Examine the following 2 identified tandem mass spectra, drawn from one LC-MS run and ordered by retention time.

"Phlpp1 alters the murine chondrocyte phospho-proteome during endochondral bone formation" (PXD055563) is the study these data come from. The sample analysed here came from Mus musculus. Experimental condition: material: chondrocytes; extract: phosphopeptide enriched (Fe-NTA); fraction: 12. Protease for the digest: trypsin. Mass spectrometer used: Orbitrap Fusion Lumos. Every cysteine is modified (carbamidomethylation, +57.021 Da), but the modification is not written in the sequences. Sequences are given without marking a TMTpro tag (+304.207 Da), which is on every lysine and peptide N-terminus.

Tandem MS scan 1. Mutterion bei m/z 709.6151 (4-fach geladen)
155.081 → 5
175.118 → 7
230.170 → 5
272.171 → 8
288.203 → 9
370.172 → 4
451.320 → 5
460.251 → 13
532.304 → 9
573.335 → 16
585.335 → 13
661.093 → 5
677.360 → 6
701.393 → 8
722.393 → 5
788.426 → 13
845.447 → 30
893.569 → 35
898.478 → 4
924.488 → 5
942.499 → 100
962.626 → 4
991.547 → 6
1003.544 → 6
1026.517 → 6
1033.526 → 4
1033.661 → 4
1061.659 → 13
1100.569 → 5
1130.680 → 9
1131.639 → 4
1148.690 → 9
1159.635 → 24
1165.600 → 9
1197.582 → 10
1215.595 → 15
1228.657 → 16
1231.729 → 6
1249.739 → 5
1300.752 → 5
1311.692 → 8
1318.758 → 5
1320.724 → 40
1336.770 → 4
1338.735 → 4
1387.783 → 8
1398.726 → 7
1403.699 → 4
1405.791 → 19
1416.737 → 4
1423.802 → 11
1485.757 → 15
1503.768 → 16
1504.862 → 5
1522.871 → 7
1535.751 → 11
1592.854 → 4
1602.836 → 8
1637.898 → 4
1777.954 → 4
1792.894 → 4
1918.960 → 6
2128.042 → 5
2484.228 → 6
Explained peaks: 175.12 (y1); 272.17 (y2); 460.25 (y4); 573.34 (y5); 701.39 (y6); 788.43 (y7); 845.45 (y8); 942.50 (y9); 1100.57 (y11); 1215.60 (y12); 991.55 (b3); 1159.64 (b5); 1792.89 (b12); 924.49 (y9-H2O); 1026.52 (y10-NH3); 1197.58 (y12-H2O); 893.57 (b3-H3PO4); 1061.66 (b5-H3PO4); 1148.69 (b6-H3PO4); 1228.66 (b6-H2O); 1249.74 (b7-H3PO4); 1336.77 (b8-H3PO4); 1416.74 (b8-H2O); 1423.80 (b9-H3PO4); 1503.77 (b9-H2O); 1522.87 (b10-H3PO4); 1602.84 (b10-H2O); 1637.90 (b11-H3PO4); 1131.64 (a5); 155.08 (internal-PG); 370.17 (internal-PGSQ)
Top candidate: SKS(ph)PASTSSVN(deam)GTPGSQLSTPR
Reliability: 90%
Other candidates: none in contention
Theoretical neutral mass: 2834.4308 Da | Intensity explained: 62% | Observed mass: 2834.431 Da

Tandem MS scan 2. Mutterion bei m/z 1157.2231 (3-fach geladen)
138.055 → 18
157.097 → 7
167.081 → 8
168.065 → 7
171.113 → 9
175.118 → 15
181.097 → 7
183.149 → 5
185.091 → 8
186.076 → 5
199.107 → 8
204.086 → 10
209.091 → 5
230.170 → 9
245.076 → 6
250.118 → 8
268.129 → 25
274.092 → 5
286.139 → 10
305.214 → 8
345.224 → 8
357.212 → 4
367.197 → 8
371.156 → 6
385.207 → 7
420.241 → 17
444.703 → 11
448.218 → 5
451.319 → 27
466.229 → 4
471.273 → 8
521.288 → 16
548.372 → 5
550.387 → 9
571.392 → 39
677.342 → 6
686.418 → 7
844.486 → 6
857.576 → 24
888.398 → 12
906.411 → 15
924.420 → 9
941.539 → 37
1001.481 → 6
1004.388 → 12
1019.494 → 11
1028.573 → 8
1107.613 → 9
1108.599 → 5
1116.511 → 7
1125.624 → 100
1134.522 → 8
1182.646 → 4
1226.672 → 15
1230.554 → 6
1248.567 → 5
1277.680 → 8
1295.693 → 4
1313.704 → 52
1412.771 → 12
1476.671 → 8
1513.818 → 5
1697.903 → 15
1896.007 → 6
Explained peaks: 175.12 (y1); 345.22 (y3); 571.39 (y5); 686.42 (y6); 844.49 (y8); 941.54 (y9); 471.27 (y9++); 1028.57 (y10); 1125.62 (y11); 1226.67 (y12); 1313.70 (y13); 1412.77 (y14); 1513.82 (y15); 1697.90 (y17); 1896.01 (y19); 420.24 (b1); 521.29 (b2); 1004.39 (b6); 1107.61 (y11-H2O); 1108.60 (y11-NH3); 1295.69 (y13-H2O); 677.34 (b4-H3PO4); 906.41 (b6-H3PO4); 1019.49 (b7-H3PO4); 1134.52 (b8-H3PO4); 1248.57 (b10-H3PO4); 1476.67 (b12-H3PO4); 157.10 (internal-GV); 167.08 (internal-PS-H2O); 171.11 (internal-LG); 181.10 (internal-PT-H2O); 185.09 (internal-PS); 199.11 (internal-PT); 286.14 (internal-IN(deam)G); 371.16 (internal-PSAD); 385.21 (internal-PSTV); 305.21 (cleaved tag)
Top candidate: DTSS(ph)NDIN(deam)GGVEPTPSTVSTPSPSADLLGLR
Reliability: 90%
Other candidates: none in contention
Theoretical neutral mass: 3468.6470 Da | Intensity explained: 67% | Observed mass: 3468.647 Da